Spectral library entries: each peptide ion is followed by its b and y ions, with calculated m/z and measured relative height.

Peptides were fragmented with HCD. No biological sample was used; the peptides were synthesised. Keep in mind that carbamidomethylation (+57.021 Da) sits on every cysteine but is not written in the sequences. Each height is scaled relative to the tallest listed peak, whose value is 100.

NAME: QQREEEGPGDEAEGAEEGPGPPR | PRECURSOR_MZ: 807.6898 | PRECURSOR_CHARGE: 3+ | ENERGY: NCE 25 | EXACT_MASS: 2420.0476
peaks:
966.464: 100.0 (y10)
728.303: 73.3 (b13++)
580.320: 69.0 (y6)
663.781: 59.4 (b12++)
1095.506: 59.1 (y11)
523.299: 51.8 (y5)
838.405: 48.2 (y8)
709.363: 45.0 (y7)
628.263: 44.3 (b11++)
857.375: 44.0 (b7)
1166.544: 28.5 (y12)
792.332: 28.5 (b15++)
800.353: 26.7 (b6)
856.853: 22.5 (b16++)
909.442: 22.5 (y9)
949.885: 20.6 (b18++)
583.775: 20.0 (y12++)
369.224: 18.4 (y3)
756.813: 18.3 (b14++)
671.311: 16.0 (b5)
782.847: 9.5 (y16++)
1126.476: 9.4 (b10)
563.742: 9.0 (b10++)
$$$$

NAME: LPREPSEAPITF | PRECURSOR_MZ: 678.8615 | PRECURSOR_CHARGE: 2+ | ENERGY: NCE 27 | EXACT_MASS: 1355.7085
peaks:
880.452: 100.0 (b8)
1090.589: 63.6 (b10)
267.134: 62.4 (y2)
489.256: 54.8 (b9++)
477.271: 27.0 (y4)
596.322: 26.4 (b11++)
809.415: 21.0 (b7)
545.798: 16.0 (b10++)
211.144: 12.7 (b2)
440.730: 11.2 (b8++)
166.086: 10.7 (y1)
1191.637: 4.4 (b11)
548.308: 4.2 (y5)
977.505: 3.5 (b9)
496.288: 3.0 (b4)
622.320: 2.0 (y11++)
1146.579: 1.8 (y10)
680.373: 1.7 (b6)
367.245: 1.4 (b3)
861.435: 1.2 (y8)
405.211: 1.0 (b7++)
593.341: 1.0 (b5)
$$$$

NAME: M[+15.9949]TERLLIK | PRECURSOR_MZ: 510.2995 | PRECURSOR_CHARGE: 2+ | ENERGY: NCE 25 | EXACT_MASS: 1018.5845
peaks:
873.486: 100.0 (b7)
760.402: 79.2 (b6)
147.113: 79.0 (y1)
260.197: 38.3 (y2)
380.705: 24.0 (b6++)
647.318: 15.3 (b5)
324.163: 11.7 (b5++)
642.466: 8.7 (y5)
437.247: 7.4 (b7++)
249.090: 6.5 (b2)
771.509: 5.6 (y6)
373.281: 4.8 (y3)
872.556: 4.4 (y7)
378.133: 4.3 (b3)
534.234: 3.9 (b4)
436.782: 1.9 (y7++)
486.365: 1.5 (y4)
$$$$

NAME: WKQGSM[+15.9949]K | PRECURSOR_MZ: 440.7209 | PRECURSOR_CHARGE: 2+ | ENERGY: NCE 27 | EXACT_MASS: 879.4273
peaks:
566.260: 100.0 (y5)
694.355: 43.5 (y6)
438.202: 31.4 (y4)
315.182: 29.5 (b2)
147.113: 28.7 (y1)
347.681: 23.2 (y6++)
443.240: 16.9 (b3)
294.148: 4.3 (y2)
294.150: 4.3 (b5++)
587.294: 2.9 (b5)
$$$$

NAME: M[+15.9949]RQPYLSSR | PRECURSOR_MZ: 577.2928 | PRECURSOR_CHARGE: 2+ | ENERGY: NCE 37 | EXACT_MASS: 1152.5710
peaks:
722.383: 100.0 (y6)
175.119: 52.0 (y1)
850.442: 37.5 (y7)
503.775: 26.4 (y8++)
349.183: 15.2 (y3)
462.267: 11.6 (y4)
625.330: 10.9 (y5)
262.151: 8.8 (y2)
304.144: 7.8 (b2)
692.318: 6.5 (b5)
432.202: 5.4 (b3)
805.403: 4.6 (b6)
361.695: 4.2 (y6++)
403.205: 2.5 (b6++)
$$$$

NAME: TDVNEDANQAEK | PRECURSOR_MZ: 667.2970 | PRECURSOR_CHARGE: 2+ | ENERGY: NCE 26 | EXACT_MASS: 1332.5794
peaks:
1018.444: 100.0 (y9)
775.358: 66.4 (y7)
217.082: 65.2 (b2)
904.401: 54.8 (y8)
559.260: 43.9 (y10++)
316.150: 33.0 (b3)
660.331: 30.5 (y6)
1117.512: 25.0 (y10)
589.294: 18.5 (y5)
347.193: 16.6 (y3)
430.193: 16.1 (b4)
147.113: 12.9 (y1)
276.155: 11.9 (y2)
509.725: 11.2 (y9++)
475.251: 10.2 (y4)
674.263: 5.6 (b6)
987.401: 3.0 (b9)
859.343: 2.4 (b8)
745.300: 2.1 (b7)
1187.481: 2.0 (b11)
1232.539: 1.5 (y11)
$$$$

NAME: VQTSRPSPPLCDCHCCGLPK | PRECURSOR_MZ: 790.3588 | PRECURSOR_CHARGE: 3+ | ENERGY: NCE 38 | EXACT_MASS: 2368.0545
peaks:
244.166: 100.0 (y2)
147.113: 32.9 (y1)
756.400: 29.2 (b7)
1338.647: 22.7 (b12)
228.134: 19.0 (b2)
572.315: 17.3 (b5)
734.332: 12.4 (y6)
574.302: 10.6 (y5)
871.391: 8.4 (y7)
416.214: 8.1 (b4)
1063.589: 7.8 (b10)
1498.678: 7.7 (b13)
818.372: 7.4 (b14++)
1306.479: 6.7 (y10)
427.230: 6.4 (b8++)
378.704: 5.9 (b7++)
436.199: 5.6 (y7++)
1223.620: 5.5 (b11)
$$$$

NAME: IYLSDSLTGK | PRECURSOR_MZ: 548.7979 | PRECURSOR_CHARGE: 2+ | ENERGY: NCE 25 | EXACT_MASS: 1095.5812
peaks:
820.441: 100.0 (y8)
277.155: 68.6 (b2)
707.357: 42.4 (y7)
983.504: 20.7 (y9)
620.325: 6.8 (y6)
390.239: 6.8 (b3)
492.256: 4.3 (y9++)
305.182: 4.3 (y3)
505.298: 4.0 (y5)
410.724: 3.8 (y8++)
204.134: 2.3 (y2)
477.271: 1.1 (b4)
418.266: 0.9 (y4)
147.113: 0.4 (y1)
679.330: 0.4 (b6)
592.298: 0.3 (b5)
792.414: 0.2 (b7)
893.461: 0.2 (b8)
$$$$

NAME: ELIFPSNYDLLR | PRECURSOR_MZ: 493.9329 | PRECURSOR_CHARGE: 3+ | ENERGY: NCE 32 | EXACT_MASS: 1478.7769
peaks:
516.314: 100.0 (y4)
401.287: 93.4 (y3)
175.119: 62.5 (y1)
679.377: 43.8 (y5)
288.203: 40.0 (y2)
562.790: 31.9 (y9++)
880.452: 31.4 (y7)
977.505: 26.6 (y8)
489.256: 25.6 (y8++)
243.134: 13.4 (b2)
440.730: 12.1 (y7++)
793.420: 9.2 (y6)
356.218: 8.2 (b3)
340.192: 7.4 (y5++)
$$$$

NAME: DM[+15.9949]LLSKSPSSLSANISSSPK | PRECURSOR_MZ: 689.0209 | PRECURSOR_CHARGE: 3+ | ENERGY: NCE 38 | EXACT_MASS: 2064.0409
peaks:
263.070: 100.0 (b2)
244.166: 53.6 (y2)
376.154: 44.1 (b3)
505.262: 41.2 (y5)
890.458: 35.6 (y9)
732.389: 25.8 (y7)
803.426: 25.0 (y8)
147.113: 22.2 (y1)
331.198: 19.3 (y3)
618.346: 13.8 (y6)
418.230: 13.1 (y4)
791.397: 11.0 (b7)
1274.659: 10.6 (y13)
489.238: 9.5 (b4)
1090.574: 6.6 (y11)
576.270: 5.8 (b5)
1177.606: 4.4 (y12)
1361.691: 4.0 (y14)
$$$$

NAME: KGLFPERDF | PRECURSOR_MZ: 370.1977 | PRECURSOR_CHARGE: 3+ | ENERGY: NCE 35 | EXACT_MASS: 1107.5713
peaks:
299.208: 100.0 (b3)
663.310: 86.2 (y5)
566.257: 77.2 (y4)
446.276: 54.8 (b4)
332.158: 47.6 (y5++)
437.214: 40.1 (y3)
166.086: 17.6 (y1)
186.124: 16.2 (b2)
281.113: 6.2 (y2)
472.253: 1.1 (b8++)
543.329: 1.0 (b5)
$$$$